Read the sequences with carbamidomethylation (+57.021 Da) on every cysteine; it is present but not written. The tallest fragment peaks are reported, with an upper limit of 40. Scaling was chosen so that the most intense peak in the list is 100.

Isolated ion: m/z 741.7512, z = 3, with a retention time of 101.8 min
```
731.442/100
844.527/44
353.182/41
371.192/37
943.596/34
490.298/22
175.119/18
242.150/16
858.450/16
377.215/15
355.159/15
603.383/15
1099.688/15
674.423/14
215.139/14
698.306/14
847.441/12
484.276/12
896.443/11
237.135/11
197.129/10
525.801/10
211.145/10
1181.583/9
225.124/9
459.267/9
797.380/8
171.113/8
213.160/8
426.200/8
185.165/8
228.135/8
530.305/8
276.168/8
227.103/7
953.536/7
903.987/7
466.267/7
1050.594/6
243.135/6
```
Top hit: ELQLPEQASQGVVLGALLTTR, probability 0.99
PTMs: none
Molecular formula: C97H167N27O32
Matched intensity: 78%
Backbone bonds with an ion: 14 of 20
From protein: Lipoprotein (MXAN_4900, Q1D2R6)
Residues: 53-73
Taxon: Myxococcus xanthus
Ion assignments:
m/z 175.12: y1
m/z 276.17: y2
m/z 377.22: y3
m/z 490.30: y4
m/z 603.38: y5
m/z 674.42: y6
m/z 731.44: y7
m/z 844.53: y8
m/z 943.60: y9
m/z 1099.69: y11
m/z 243.14: b2
m/z 371.19: b3
m/z 484.28: b4
m/z 1181.58: b11
m/z 225.12: b2-H2O
m/z 353.18: b3-H2O
m/z 466.27: b4-H2O
m/z 215.14: a2
m/z 171.11: int LG
m/z 185.17: int VL-CO
m/z 211.15: int LP
m/z 213.16: int VL
m/z 227.10: int PE
m/z 242.15: int LQ
m/z 355.16: int PEQ
m/z 426.20: int PEQA

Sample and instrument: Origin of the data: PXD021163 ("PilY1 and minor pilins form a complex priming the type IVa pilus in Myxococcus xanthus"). Sample: Myxococcus xanthus DK 1622. Sample details: strain: DK1622 derivative. The sample was digested using trypsin. Source instrument: Q Exactive.